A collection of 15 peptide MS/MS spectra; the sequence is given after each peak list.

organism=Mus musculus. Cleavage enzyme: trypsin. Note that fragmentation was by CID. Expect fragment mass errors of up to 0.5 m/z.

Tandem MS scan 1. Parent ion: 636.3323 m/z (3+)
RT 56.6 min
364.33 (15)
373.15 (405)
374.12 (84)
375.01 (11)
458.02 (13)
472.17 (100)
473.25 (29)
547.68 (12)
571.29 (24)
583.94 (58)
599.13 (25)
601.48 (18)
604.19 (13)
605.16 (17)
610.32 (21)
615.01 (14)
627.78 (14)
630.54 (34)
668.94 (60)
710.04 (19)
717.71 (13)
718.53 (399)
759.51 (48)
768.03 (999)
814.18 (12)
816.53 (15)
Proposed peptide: [+229.1629]-AASQSAADYNQVVPTR (high)
Chemical formula: C78[13C]4H132N23[15N]O28
Intensity explained: 86%
Annotation: [(373.15, "y3"), (472.17, "y4"), (571.29, "y5"), (668.94, "b11 2+"), (718.53, "b12 2+"), (768.03, "b13 2+"), (630.54, "parent-H2O 3+"), (374.12, "y3 M+1"), (473.25, "y4 M+1")]

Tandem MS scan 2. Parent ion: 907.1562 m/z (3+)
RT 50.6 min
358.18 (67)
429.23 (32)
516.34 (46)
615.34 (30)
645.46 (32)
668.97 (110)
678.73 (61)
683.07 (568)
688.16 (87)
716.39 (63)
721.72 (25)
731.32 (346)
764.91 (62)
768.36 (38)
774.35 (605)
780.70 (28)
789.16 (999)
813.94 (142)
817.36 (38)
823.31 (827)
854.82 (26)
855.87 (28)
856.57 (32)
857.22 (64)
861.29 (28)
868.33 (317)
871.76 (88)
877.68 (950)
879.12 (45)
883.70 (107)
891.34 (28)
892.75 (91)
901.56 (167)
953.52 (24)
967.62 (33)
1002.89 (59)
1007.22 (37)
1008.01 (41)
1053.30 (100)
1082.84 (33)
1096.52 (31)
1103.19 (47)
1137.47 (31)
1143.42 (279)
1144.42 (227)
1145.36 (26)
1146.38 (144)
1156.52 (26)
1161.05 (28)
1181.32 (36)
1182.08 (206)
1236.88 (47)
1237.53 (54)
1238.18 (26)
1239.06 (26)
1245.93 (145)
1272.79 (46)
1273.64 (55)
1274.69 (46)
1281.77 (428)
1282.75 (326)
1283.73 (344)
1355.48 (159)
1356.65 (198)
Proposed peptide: [+229.1629]-QASVTYQK[+229.1629]PDK[+229.1629]QEEFYA (very high)
Chemical formula: C115[13C]12H194N25[15N]3O37
Intensity explained: 65%
Annotation: [(1143.42, "y7"), (1355.48, "y9"), (857.22, "y10 2+"), (668.97, "y12 3+"), (1053.30, "y13 2+"), (1146.38, "y15 2+"), (1182.08, "y16 2+"), (358.18, "b1"), (429.23, "b2"), (516.34, "b3"), (615.34, "b4"), (716.39, "b5"), (683.07, "b8 2+"), (789.16, "b10 2+"), (967.62, "b11 2+"), (688.16, "b12 3+"), (774.35, "b14 3+"), (823.31, "b15 3+"), (877.68, "b16 3+"), (768.36, "y6-H2O"), (731.32, "b9 2+ or b13 3+"), (901.56, "parent-H2O 3+"), (1144.42, "y7 M+1")]

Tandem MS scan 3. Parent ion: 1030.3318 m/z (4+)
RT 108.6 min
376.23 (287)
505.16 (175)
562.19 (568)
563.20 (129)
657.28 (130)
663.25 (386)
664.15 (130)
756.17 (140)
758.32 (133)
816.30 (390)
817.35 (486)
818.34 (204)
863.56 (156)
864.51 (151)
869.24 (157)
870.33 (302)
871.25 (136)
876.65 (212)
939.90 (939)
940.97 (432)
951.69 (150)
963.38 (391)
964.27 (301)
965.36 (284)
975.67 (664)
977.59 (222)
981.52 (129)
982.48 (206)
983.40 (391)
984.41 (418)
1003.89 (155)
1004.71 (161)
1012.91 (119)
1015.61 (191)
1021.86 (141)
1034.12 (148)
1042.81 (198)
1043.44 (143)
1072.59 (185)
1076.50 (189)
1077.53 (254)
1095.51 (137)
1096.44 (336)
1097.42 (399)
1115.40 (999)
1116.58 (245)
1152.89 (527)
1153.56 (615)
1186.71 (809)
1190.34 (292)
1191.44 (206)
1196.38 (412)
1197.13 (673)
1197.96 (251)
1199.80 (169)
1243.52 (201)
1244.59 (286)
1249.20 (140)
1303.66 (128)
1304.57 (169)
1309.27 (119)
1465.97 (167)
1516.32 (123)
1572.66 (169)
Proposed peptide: [+229.1629]-K[+229.1629]LVYPPFFMGLGASVYYPQQAITIAQITGEK[+229.1629] (high)
Chemical formula: C187[13C]12H308N39[15N]3O49S
Intensity explained: 30%
Annotation: [(376.23, "y1"), (505.16, "y2"), (562.19, "y3"), (663.25, "y4"), (975.67, "y7"), (1076.50, "y17 2+"), (1303.66, "b7"), (876.65, "b11 2+"), (984.41, "b14 2+"), (1115.40, "b16 2+"), (1197.13, "b17 2+"), (1309.27, "b19 2+"), (1516.32, "b23 2+"), (1572.66, "b24 2+"), (758.32, "y5-H2O"), (563.20, "y3 M+1"), (664.15, "y4 M+1")]

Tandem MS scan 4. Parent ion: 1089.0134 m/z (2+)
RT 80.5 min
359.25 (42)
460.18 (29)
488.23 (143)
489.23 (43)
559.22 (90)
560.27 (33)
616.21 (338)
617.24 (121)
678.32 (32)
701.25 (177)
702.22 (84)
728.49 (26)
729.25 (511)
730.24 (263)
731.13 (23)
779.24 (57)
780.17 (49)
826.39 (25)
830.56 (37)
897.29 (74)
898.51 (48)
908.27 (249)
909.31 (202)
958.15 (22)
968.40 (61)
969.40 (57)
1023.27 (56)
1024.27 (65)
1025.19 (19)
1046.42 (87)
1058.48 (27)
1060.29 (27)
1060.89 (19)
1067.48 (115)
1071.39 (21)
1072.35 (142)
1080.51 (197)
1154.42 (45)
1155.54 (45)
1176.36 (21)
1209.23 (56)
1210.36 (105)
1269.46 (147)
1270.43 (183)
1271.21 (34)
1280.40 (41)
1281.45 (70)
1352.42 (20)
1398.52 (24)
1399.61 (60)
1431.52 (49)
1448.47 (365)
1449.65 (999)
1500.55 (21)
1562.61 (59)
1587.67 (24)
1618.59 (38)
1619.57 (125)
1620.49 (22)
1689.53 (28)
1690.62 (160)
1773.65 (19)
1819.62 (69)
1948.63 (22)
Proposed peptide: [+229.1629]-EEAGLPAAGEDETSWTER (very high)
Chemical formula: C89[13C]4H142N23[15N]O36
Intensity explained: 49%
Annotation: [(678.32, "y5"), (779.24, "y6"), (908.27, "y7"), (1023.27, "y8"), (1209.23, "y10"), (1280.40, "y11"), (1448.47, "y13"), (1618.59, "y15"), (1689.53, "y16"), (359.25, "b1"), (488.23, "b2"), (559.22, "b3"), (616.21, "b4"), (729.25, "b5"), (826.39, "b6"), (897.29, "b7"), (968.40, "b8"), (1154.42, "b10"), (1269.46, "b11"), (1398.52, "b12"), (1431.52, "y13-NH3"), (460.18, "a2"), (701.25, "a5"), (489.23, "b2 M+1"), (560.27, "b3 M+1"), (617.24, "b4 M+1"), (730.24, "b5 M+1")]

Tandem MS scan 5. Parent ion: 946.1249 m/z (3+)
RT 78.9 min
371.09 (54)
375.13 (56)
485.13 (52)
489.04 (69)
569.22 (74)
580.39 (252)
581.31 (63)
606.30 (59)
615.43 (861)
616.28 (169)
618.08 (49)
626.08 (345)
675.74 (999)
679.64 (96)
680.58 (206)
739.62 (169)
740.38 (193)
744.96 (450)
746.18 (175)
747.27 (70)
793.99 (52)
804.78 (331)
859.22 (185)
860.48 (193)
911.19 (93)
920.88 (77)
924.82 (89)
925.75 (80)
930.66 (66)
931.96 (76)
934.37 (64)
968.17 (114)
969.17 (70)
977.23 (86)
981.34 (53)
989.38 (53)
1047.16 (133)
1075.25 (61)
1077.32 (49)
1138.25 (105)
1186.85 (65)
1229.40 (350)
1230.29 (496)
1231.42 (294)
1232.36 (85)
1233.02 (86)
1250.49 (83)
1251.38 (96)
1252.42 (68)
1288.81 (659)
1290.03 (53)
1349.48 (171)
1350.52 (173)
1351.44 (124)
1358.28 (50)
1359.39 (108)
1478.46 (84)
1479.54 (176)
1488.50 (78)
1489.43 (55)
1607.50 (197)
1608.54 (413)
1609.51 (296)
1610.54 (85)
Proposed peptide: [+229.1629]-QIFC[+57.0215]QAC[+57.0215]LVEEPGSENPC[+57.0215]LISR (high)
Chemical formula: C117[13C]4H195N32[15N]O39S3
Intensity explained: 29%
Annotation: [(375.13, "y3"), (859.22, "y7"), (1075.25, "y9"), (1229.40, "y11"), (615.43, "y11 2+"), (679.64, "y12 2+"), (793.99, "y14 2+"), (618.08, "b3"), (977.23, "b6"), (489.04, "b6 2+"), (1250.49, "b8"), (1349.48, "b9"), (1478.46, "b10"), (1607.50, "b11"), (804.78, "b11 2+"), (924.82, "b14 2+"), (989.38, "b15 2+"), (606.30, "y11-H2O 2+"), (1350.52, "b9 M+1")]

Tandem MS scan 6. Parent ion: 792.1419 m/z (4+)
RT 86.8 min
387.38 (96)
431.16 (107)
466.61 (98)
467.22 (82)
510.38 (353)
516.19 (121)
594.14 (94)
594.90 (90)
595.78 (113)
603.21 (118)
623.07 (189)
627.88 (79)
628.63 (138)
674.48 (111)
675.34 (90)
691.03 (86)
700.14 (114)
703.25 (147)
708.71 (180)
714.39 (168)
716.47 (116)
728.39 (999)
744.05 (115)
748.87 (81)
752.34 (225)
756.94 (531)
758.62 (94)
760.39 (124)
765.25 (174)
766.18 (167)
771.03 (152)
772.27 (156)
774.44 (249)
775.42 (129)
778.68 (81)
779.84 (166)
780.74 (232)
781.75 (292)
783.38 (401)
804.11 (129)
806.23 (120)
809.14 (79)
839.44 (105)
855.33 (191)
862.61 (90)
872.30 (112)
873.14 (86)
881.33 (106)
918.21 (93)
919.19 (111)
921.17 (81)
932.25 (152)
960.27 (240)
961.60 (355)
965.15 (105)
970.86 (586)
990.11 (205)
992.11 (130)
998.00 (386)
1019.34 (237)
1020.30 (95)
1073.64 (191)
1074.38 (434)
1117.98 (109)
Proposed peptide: [+229.1629]-NPYSLGASPAGPAFGGSPATSMEDASEVIR (high)
Chemical formula: C134[13C]4H214N35[15N]O47S
Intensity explained: 18%
Annotation: [(387.38, "y3"), (516.19, "y4"), (603.21, "y5"), (674.48, "y6"), (804.11, "y16 2+"), (961.60, "y19 2+"), (990.11, "y20 2+"), (1074.38, "y22 2+"), (510.38, "b8 2+"), (809.14, "b15 2+"), (965.15, "b19 2+")]

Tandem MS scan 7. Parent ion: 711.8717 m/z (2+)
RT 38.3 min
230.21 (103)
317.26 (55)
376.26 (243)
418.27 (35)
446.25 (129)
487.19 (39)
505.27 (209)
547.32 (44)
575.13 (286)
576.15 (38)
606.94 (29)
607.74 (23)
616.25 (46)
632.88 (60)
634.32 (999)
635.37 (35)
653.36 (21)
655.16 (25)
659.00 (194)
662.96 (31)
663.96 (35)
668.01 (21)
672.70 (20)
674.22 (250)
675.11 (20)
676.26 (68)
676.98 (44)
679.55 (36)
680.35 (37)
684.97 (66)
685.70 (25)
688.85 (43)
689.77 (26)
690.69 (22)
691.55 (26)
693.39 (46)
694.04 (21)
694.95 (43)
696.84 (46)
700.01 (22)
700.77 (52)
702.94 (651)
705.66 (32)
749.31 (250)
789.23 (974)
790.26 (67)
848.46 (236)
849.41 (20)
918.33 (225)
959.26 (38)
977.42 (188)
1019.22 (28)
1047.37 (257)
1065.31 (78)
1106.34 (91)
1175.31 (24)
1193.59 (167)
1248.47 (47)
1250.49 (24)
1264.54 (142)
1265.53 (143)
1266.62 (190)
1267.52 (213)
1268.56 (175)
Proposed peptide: [+229.1629]-SEEVDEEK[+229.1629] (very high)
Chemical formula: C54[13C]8H101N11[15N]2O24
Intensity explained: 69%
Annotation: [(376.26, "y1"), (505.27, "y2"), (634.32, "y3"), (749.31, "y4"), (848.46, "y5"), (977.42, "y6"), (1106.34, "y7"), (317.26, "b1"), (446.25, "b2"), (575.13, "b3"), (674.22, "b4"), (789.23, "b5"), (918.33, "b6"), (1047.37, "b7"), (487.19, "y2-H2O"), (616.25, "y3-H2O"), (959.26, "y6-H2O"), (418.27, "a2"), (547.32, "a3"), (702.94, "parent-H2O 2+"), (576.15, "b3 M+1"), (635.37, "y3 M+1"), (675.11, "b4 M+1"), (790.26, "b5 M+1"), (849.41, "y5 M+1")]

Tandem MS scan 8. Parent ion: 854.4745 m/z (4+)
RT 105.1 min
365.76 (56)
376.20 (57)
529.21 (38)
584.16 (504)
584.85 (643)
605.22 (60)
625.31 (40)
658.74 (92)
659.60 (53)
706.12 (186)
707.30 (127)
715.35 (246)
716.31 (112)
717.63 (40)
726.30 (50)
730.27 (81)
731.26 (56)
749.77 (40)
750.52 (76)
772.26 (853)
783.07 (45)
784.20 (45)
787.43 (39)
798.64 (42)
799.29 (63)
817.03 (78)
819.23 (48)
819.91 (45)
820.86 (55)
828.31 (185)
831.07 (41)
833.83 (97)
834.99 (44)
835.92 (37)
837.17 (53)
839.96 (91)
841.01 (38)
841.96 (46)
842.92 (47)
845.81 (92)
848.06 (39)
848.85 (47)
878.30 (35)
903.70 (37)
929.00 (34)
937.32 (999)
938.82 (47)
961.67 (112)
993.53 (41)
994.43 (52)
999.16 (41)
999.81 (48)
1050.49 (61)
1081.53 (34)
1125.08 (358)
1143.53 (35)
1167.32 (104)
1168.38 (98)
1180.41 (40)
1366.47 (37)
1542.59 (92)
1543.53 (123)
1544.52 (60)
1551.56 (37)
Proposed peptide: [+229.1629]-GLAVGVGDTPGYLLPPQLNGVPGPWPEGAK[+229.1629] (high)
Chemical formula: C153[13C]8H250N36[15N]2O43
Intensity explained: 50%
Annotation: [(376.20, "y1"), (730.27, "y5"), (1167.32, "y9"), (584.16, "y9 2+"), (839.96, "y14 2+"), (937.32, "y16 2+"), (993.53, "y17 2+"), (726.30, "b6"), (999.16, "b9"), (658.74, "b12 2+"), (715.35, "b13 2+"), (1542.59, "b14"), (772.26, "b14 2+"), (1125.08, "b21 2+")]

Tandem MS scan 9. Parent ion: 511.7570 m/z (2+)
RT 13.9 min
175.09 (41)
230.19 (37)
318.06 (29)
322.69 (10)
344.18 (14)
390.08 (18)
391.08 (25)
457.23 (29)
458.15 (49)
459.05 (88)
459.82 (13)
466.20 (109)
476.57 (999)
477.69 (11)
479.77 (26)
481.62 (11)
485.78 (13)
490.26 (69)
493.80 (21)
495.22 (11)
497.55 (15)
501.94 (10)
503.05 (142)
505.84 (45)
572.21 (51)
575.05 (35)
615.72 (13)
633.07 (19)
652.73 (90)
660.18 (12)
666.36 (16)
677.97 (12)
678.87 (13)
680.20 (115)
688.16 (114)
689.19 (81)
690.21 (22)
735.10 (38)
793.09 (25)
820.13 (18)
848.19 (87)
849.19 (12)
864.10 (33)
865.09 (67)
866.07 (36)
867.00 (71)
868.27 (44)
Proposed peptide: [+229.1629]-C[+57.0215]AGC[+57.0215]GIR (high)
Chemical formula: C37[13C]4H72N13[15N]O12S2
Intensity explained: 9%
Annotation: [(175.09, "y1"), (735.10, "b5"), (848.19, "b6"), (490.26, "a3"), (849.19, "b6 M+1")]

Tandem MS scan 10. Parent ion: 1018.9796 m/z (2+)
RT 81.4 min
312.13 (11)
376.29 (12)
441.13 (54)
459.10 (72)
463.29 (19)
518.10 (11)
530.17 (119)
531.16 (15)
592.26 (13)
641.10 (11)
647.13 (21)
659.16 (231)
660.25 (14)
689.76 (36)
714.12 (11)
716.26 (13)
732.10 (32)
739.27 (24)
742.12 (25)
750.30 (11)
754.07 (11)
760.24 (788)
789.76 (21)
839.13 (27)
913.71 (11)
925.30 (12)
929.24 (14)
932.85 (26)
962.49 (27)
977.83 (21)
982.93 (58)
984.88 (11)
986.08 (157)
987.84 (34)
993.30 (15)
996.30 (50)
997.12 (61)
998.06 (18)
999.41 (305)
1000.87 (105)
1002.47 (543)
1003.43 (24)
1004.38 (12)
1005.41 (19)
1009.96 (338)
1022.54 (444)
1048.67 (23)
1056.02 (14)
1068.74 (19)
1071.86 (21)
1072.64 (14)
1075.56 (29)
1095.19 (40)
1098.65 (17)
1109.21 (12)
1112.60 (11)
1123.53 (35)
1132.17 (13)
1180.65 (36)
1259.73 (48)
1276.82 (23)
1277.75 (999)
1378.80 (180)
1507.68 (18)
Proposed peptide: [+42.0106]-AESEAETPGTPGEFESK[+229.1629] (very high)
Chemical formula: C84[13C]4H134N19[15N]O35
Intensity explained: 65%
Annotation: [(463.29, "y2"), (739.27, "y4"), (1022.54, "y7"), (1123.53, "y8"), (1180.65, "y9"), (1277.75, "y10"), (1378.80, "y11"), (689.76, "y11 2+"), (789.76, "y13 2+"), (962.49, "y16 2+"), (459.10, "b4"), (530.17, "b5"), (659.16, "b6"), (760.24, "b7"), (1259.73, "y10-H2O"), (441.13, "b4-H2O"), (742.12, "b7-H2O"), (1009.96, "parent-H2O 2+"), (531.16, "b5 M+1"), (660.25, "b6 M+1")]

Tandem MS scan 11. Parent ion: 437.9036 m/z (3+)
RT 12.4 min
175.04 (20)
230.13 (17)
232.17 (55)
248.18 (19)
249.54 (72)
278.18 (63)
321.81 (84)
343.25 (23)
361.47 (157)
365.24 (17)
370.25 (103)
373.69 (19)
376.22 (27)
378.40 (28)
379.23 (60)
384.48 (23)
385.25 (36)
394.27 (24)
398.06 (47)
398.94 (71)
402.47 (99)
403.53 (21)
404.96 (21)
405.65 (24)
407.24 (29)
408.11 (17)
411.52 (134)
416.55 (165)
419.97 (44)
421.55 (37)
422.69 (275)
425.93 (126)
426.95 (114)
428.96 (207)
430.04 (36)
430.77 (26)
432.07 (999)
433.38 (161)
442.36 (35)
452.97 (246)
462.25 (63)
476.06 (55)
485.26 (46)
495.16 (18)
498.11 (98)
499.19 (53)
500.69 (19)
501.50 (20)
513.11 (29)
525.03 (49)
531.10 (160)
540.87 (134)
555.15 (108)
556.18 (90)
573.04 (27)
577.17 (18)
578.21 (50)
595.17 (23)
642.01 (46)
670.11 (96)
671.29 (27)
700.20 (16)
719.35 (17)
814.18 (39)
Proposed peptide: [+229.1629]-LVGGNSGHEGR (very high)
Chemical formula: C51[13C]4H91N18[15N]O18
Intensity explained: 38%
Annotation: [(175.04, "y1"), (232.17, "y2"), (498.11, "y4"), (555.15, "y5"), (278.18, "y5 2+"), (321.81, "y6 2+"), (407.24, "y8 2+"), (485.26, "y10 2+"), (343.25, "b1"), (442.36, "b2"), (670.11, "b5"), (540.87, "b9 2+"), (370.25, "b6-H2O 2+ or y7-NH3 2+"), (432.07, "parent-H2O 3+"), (671.29, "b5 M+1")]

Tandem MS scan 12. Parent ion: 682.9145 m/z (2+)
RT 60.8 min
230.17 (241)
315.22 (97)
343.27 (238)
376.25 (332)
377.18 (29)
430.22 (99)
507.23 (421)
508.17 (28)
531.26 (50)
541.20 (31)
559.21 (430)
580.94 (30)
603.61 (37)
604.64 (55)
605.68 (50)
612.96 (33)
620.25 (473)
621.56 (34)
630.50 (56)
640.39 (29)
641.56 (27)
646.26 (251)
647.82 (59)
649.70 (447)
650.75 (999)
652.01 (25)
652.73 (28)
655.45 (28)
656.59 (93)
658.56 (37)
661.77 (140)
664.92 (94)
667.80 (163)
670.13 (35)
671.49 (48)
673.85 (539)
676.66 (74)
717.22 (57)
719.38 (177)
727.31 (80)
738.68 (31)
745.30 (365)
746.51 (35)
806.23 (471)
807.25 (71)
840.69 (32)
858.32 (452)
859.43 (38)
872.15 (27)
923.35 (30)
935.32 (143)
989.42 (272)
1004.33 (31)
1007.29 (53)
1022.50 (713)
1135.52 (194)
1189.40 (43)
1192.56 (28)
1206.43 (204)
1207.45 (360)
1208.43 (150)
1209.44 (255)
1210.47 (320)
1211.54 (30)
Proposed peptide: [+229.1629]-LSESVLMK[+229.1629] (very high)
Chemical formula: C55[13C]8H111N11[15N]2O17S
Intensity explained: 55%
Annotation: [(376.25, "y1"), (507.23, "y2"), (620.25, "y3"), (719.38, "y4"), (806.23, "y5"), (935.32, "y6"), (1022.50, "y7"), (343.27, "b1"), (430.22, "b2"), (559.21, "b3"), (646.26, "b4"), (745.30, "b5"), (858.32, "b6"), (989.42, "b7"), (541.20, "b3-H2O"), (727.31, "b5-H2O"), (315.22, "a1"), (531.26, "a3"), (673.85, "parent-H2O 2+"), (377.18, "y1 M+1"), (508.17, "y2 M+1"), (807.25, "y5 M+1"), (859.43, "b6 M+1")]

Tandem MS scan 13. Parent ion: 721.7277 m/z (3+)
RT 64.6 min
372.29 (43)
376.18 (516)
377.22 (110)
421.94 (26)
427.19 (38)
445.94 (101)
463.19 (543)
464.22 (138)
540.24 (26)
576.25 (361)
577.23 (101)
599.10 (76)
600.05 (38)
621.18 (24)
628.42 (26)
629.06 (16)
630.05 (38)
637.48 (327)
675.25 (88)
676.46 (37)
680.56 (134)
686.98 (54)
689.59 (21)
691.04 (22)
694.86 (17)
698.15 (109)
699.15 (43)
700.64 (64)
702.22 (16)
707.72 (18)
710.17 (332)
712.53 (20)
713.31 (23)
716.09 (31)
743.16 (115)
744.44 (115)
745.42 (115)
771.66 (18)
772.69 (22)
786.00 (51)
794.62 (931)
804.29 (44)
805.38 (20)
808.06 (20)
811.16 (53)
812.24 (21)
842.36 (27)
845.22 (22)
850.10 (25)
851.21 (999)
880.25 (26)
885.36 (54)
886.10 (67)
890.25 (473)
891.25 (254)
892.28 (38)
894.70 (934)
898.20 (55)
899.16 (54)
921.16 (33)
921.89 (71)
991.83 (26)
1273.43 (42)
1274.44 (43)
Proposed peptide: [+229.1629]-GSQQLFPENEEVISK[+229.1629] (very high)
Chemical formula: C90[13C]8H157N21[15N]2O31
Intensity explained: 76%
Annotation: [(376.18, "y1"), (463.19, "y2"), (576.25, "y3"), (675.25, "y4"), (804.29, "y5"), (1273.43, "y9"), (637.48, "y9 2+"), (630.05, "b4"), (743.16, "b5"), (890.25, "b6"), (680.56, "b10 2+"), (744.44, "b11 2+"), (794.62, "b12 2+"), (851.21, "b13 2+"), (894.70, "b14 2+"), (445.94, "b6 2+ or y2-NH3"), (377.22, "y1 M+1"), (464.22, "y2 M+1"), (577.23, "y3 M+1"), (805.38, "y5 M+1"), (891.25, "b6 M+1")]

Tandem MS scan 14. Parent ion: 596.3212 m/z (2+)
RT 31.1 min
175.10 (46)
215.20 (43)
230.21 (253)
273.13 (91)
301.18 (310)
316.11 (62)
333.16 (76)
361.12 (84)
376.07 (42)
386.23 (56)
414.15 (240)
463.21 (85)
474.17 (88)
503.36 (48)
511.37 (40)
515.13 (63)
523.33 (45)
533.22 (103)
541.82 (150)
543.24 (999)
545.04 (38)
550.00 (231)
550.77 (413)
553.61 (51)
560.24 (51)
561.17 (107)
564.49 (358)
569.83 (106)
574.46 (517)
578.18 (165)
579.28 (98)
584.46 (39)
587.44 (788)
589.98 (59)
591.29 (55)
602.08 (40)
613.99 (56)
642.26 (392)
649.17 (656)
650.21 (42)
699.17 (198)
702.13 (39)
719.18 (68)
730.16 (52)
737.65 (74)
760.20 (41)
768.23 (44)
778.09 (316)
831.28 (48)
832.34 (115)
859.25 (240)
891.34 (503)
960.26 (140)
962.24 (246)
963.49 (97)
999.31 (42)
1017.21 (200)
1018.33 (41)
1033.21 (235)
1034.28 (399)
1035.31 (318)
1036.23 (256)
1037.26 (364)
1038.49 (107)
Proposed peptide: [+229.1629]-ALEVGC[+57.0215]TGR (very high)
Chemical formula: C46[13C]4H87N14[15N]O16S
Intensity explained: 51%
Annotation: [(175.10, "y1"), (333.16, "y3"), (550.00, "y5"), (649.17, "y6"), (778.09, "y7"), (891.34, "y8"), (301.18, "b1"), (414.15, "b2"), (543.24, "b3"), (642.26, "b4"), (699.17, "b5"), (859.25, "b6"), (960.26, "b7"), (1017.21, "b8"), (760.20, "y7-H2O"), (999.31, "b8-H2O"), (273.13, "a1"), (386.23, "a2"), (515.13, "a3"), (831.28, "a6"), (587.44, "parent-H2O 2+"), (650.21, "y6 M+1"), (1018.33, "b8 M+1")]

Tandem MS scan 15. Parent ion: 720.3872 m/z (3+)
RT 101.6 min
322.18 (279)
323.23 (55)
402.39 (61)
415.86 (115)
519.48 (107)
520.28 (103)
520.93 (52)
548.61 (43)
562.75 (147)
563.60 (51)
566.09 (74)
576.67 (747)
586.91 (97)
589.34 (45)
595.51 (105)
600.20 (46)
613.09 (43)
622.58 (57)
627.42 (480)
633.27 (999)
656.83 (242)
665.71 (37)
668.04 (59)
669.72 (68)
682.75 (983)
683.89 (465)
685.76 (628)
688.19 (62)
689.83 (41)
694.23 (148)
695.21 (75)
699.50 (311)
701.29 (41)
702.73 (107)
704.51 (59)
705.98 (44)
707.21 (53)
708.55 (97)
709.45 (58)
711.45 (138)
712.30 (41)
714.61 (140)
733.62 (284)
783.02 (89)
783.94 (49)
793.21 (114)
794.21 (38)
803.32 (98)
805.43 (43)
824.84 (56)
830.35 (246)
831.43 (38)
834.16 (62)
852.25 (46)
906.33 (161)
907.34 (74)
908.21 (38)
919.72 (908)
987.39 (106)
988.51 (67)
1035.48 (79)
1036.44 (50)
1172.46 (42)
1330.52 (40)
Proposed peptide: [+229.1629]-GVTNMALAHEIVVTGDFR (very high)
Chemical formula: C92[13C]4H156N25[15N]O28S
Intensity explained: 32%
Annotation: [(322.18, "y2"), (694.23, "y6"), (793.21, "y7"), (906.33, "y8"), (1035.48, "y9"), (1172.46, "y10"), (586.91, "y10 2+"), (803.32, "b6"), (987.39, "b8"), (562.75, "b9 2+"), (627.42, "b10 2+"), (733.62, "b12 2+"), (783.02, "b13 2+"), (919.72, "b16 2+"), (695.21, "y6 M+1"), (794.21, "y7 M+1"), (907.34, "y8 M+1"), (988.51, "b8 M+1"), (1036.44, "y9 M+1")]